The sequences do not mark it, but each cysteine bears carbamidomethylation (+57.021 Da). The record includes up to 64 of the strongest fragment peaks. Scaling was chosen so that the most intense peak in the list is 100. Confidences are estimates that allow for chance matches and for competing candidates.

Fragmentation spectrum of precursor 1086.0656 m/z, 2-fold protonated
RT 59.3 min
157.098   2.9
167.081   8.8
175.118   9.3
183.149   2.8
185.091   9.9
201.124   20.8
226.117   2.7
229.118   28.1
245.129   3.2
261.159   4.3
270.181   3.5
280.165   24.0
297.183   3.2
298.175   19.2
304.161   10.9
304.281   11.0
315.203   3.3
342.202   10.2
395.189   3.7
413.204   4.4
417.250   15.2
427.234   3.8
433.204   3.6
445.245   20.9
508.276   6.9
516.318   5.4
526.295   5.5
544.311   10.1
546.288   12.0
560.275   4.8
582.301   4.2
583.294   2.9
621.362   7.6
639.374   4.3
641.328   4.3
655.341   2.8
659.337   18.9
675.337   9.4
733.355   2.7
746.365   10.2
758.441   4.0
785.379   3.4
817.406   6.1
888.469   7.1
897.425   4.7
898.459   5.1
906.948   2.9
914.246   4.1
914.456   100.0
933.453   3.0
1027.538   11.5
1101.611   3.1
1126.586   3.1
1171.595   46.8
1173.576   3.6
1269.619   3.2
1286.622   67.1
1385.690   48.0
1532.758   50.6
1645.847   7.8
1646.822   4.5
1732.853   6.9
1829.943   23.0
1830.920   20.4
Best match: DLLPSLFVDSGLPAAELEER (prob. 0.99)
Modified residues: none; Elemental formula: C97H155N23O33; Error: +0.4 ppm; Explained intensity: 80%; Bond coverage: 16 of 19; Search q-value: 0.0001; Neutral mass: 2170.117 Da
Interpreted peaks:
y8 914.456
y12 1286.622
y14 1532.758
y13 1385.690
y11 1171.595
b2 229.118
internal LPS-H2O 280.165
y17 1829.943
internal PSLF 445.245
a2 201.124
internal LPS 298.175
internal PSLFVD 659.337
y4 546.288
y9 1027.538
y2 304.161
b3 342.202
y6 746.365
internal PSLFV 544.311
internal PS 185.091
y5 675.337
y1 175.118
internal PS-H2O 167.081
y15 1645.847
b6-H2O 621.362
b5-H2O 508.276
y7 817.406
y8-NH3 897.425
b6 639.374
internal LF 261.159
y3 433.204
b11-H2O 1126.586
y17-NH3²⁺ 906.948
internal PS-CO 157.098

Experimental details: In terms of species, the sample is from Toxoplasma gondii GT1. Experimental condition: material: tachyzoites. The peptides come from proteins digested with trypsin. Mass spectrometer: Q Exactive.